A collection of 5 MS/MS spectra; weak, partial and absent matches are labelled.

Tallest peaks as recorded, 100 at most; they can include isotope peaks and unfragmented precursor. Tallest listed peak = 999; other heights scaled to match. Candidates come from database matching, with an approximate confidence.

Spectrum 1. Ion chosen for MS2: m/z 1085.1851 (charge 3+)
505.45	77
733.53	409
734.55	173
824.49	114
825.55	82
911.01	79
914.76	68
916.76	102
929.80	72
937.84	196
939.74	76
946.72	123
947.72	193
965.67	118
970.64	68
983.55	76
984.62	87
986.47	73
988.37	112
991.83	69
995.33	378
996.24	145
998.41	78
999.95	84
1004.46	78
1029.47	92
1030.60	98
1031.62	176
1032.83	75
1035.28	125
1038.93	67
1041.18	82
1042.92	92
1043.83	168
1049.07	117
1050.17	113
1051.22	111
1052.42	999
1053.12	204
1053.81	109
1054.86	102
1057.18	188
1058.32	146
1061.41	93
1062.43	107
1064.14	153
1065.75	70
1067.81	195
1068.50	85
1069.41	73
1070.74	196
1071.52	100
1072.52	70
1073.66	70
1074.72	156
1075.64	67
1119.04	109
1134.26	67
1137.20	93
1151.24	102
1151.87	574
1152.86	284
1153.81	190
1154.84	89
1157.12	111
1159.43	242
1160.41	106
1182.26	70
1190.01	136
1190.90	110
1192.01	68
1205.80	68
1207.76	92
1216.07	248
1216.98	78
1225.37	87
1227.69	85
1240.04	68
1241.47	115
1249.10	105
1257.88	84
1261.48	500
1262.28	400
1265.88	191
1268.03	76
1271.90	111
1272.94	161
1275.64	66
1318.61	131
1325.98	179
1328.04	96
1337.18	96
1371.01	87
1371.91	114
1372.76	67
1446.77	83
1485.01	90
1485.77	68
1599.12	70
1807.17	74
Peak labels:
1052.42: y19^2+
1151.87: b11
1261.48: b24^2+
733.53: y6
995.33: y18^2+
1152.86: b11 iso1
1159.43: y21^2+
937.84: b9 or y17-H2O^2+
1265.88: b12
734.55: y6 iso1
1074.72: y10
1318.61: y12 or b25^2+
946.72: y8 or y17^2+
824.49: y15^2+
505.45: y4
1807.17: b17
1075.64: y10 iso1
Top hit: LVGNVVEILDVNPEDEAEEDGANVDLDSQR 90%
Elemental formula: C135H217N37O56
Taxon: Selaginella moellendorffii

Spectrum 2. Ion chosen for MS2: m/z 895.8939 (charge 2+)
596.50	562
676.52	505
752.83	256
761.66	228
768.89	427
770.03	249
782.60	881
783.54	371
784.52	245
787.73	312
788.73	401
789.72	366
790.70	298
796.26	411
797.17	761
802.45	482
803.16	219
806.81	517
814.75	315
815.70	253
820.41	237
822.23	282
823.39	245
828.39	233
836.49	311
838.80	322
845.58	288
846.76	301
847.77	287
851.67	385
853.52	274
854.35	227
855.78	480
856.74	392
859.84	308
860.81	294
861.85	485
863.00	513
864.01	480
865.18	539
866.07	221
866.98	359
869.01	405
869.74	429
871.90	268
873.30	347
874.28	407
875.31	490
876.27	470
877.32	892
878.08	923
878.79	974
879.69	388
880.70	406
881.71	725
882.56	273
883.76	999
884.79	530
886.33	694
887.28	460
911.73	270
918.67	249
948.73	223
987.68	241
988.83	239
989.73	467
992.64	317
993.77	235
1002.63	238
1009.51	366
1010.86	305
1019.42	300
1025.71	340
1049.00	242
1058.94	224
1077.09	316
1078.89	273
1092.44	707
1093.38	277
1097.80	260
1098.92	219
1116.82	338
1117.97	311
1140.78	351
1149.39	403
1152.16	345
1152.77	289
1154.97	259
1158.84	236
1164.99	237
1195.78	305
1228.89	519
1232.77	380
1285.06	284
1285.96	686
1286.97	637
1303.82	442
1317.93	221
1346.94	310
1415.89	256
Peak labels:
1009.51: b8
Top hit: VVAW(diox)YDNEWGYSNR 90%
Elemental formula: C81H107N21O26

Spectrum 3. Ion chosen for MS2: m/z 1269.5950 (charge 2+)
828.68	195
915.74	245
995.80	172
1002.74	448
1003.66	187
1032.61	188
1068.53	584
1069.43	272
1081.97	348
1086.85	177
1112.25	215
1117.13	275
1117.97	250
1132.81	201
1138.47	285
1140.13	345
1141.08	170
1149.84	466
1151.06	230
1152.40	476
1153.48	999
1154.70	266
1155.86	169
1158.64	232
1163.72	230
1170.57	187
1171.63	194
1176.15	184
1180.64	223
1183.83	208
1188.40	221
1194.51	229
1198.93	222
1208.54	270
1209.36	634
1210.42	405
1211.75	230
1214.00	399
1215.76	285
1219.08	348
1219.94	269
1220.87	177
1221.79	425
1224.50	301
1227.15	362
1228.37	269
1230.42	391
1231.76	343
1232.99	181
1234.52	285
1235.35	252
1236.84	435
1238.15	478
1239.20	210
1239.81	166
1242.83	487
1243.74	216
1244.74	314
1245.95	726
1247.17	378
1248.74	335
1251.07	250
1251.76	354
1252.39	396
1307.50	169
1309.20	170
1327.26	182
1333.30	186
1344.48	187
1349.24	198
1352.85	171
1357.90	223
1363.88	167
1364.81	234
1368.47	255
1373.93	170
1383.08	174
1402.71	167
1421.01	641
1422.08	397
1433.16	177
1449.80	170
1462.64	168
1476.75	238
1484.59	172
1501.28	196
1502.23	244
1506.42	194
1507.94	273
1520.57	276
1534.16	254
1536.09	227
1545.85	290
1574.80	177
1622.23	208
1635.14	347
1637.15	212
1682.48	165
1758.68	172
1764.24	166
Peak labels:
1421.01: y12
1149.84: y9
1002.74: y8
1422.08: y12 iso1
1635.14: y14
1534.16: y13
915.74: y7
1536.09: b14
828.68: y6
1003.66: y8 iso1
1363.88: y11
Top hit: EQQANGFQTLGTLFSSFM(ox)FPDR selected as M+1 40%

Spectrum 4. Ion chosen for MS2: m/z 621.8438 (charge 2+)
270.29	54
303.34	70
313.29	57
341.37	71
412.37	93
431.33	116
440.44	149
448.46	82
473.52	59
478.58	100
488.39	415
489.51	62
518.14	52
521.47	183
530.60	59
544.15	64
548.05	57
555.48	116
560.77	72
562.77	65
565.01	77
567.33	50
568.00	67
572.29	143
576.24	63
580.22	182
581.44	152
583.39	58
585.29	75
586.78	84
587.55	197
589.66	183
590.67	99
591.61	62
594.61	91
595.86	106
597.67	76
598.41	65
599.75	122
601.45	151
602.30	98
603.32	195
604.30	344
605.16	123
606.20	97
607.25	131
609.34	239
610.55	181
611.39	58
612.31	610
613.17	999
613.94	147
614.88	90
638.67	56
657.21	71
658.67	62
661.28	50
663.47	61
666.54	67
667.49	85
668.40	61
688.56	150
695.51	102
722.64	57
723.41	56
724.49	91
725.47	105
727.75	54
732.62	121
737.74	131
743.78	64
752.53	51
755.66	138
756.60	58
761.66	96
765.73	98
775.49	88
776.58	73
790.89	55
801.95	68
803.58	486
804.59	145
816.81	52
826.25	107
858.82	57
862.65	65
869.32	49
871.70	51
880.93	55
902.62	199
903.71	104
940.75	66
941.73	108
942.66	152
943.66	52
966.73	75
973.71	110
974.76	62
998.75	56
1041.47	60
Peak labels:
613.17: precursor-H2O^2+
803.58: y8
488.39: y5
902.62: y9
587.55: y6
688.56: y7
440.44: b5
804.59: y8 iso1
755.66: b8
555.48: b6
431.33: y4
973.71: y10
903.71: y9 iso1
412.37: a5
341.37: b4
303.34: y3
940.75: b10
489.51: y5 iso1
974.76: y10 iso1
756.60: b8 iso1
313.29: a4
270.29: b3
Top hit: VGIAVDTVGQAGR 99%
Elemental formula: C52H91N17O18

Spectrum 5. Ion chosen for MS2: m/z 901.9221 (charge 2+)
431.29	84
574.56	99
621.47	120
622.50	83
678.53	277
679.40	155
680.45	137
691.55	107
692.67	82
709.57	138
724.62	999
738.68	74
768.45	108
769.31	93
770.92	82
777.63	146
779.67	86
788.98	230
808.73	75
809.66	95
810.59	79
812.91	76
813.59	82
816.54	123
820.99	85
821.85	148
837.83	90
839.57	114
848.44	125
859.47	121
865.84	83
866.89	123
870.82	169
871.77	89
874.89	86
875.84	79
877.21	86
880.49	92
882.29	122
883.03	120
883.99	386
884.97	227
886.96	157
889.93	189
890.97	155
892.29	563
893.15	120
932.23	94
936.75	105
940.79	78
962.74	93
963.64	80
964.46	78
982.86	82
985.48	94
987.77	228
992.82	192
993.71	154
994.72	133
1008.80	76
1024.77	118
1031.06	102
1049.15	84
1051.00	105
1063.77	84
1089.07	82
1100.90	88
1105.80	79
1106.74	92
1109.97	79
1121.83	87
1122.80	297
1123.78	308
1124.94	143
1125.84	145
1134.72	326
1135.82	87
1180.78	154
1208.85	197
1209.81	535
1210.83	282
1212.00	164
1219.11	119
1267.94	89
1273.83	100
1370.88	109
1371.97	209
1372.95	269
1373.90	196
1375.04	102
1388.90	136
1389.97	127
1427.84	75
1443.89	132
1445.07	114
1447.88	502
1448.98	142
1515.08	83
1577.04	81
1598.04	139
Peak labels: nothing assigned
Top hit: no reliable match

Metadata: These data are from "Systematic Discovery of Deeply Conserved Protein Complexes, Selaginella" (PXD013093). Origin (species): Selaginella moellendorffii. The digestion used trypsin. Data acquired on Orbitrap Fusion Lumos. Fragment masses are of low resolution, good to about 0.5 m/z.